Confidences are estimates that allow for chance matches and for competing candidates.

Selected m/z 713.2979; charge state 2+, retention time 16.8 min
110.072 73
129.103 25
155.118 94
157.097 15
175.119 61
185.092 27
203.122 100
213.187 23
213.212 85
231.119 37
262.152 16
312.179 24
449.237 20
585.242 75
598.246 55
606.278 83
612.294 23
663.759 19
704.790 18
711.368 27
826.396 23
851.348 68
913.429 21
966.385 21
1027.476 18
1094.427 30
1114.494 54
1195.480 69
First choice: VMTENHEYC[+57.0215]SR
Assignment confidence: 0.99
Not ruled out: none
Chemical formula: C57H88N18O21S2 | Mass error: -0.0 ppm | Intensity explained: 52% | Bonds covered: 7 of 10 | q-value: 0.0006 | Order not fixed by the main ion series: E4-N5, H6-E7, Y8-C9
What each peak is: H immonium 110.072 | y1 175.119 | a2 203.122 | b2 231.119 | y2 262.152 | y4 585.242 | y9^2 598.246 | y10^2 663.759 | precursor-NH3^2 704.790 | y6 851.348 | y8 1094.427 | y9 1195.480

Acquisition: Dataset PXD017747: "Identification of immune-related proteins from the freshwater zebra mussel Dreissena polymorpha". Origin (species): Dreissena polymorpha. The proteins underwent trypsin digestion. MS/MS acquired on Q Exactive HF.